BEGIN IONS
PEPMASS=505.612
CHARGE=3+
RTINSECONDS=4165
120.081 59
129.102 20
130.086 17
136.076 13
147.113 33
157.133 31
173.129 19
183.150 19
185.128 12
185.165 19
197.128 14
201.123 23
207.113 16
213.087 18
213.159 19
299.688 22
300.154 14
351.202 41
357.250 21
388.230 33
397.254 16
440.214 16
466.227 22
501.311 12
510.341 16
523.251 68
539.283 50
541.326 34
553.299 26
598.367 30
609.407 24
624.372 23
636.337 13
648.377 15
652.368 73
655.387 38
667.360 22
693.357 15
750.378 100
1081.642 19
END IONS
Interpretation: VPVENLLGGLGN(+0.98)GFK, very high
Modified residues: deamidation on N12
Formula: C69H111N17O21
Calculated mass: 1513.8140 Da
Backbone bonds with an ion: 10 of 14
From protein: Very long-chain specific acyl-CoA dehydrogenase, mitochondrial (PSYICH_LOCUS4411, A0A9P0CMP5)
Species: Psylliodes chrysocephalus
Neutral mass: 1513.814 Da
Identified fragments: y1 +K (147.11), y3 +GF (351.20), y4 +N(+0.98) (466.23), y5 +G (523.25), y6 +L (636.34), y7 +G (693.36), y8 +G (750.38), b2 +VP (197.13), b5 +VEN (539.28), b6 +L (652.37), y1-18 (129.10), y1-17 (130.09), a6 (624.37), PVEN internal (440.21), PVENL internal (553.30), imm. F (120.08)

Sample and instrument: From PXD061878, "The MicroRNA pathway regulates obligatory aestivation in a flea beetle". Sampled organism(s): Psylliodes chrysocephalus. Conditions of this sample: material: whole body, adult females (pool of 4). Enzyme used for proteolysis: trypsin. Spectra were recorded on Q Exactive using HCD fragmentation.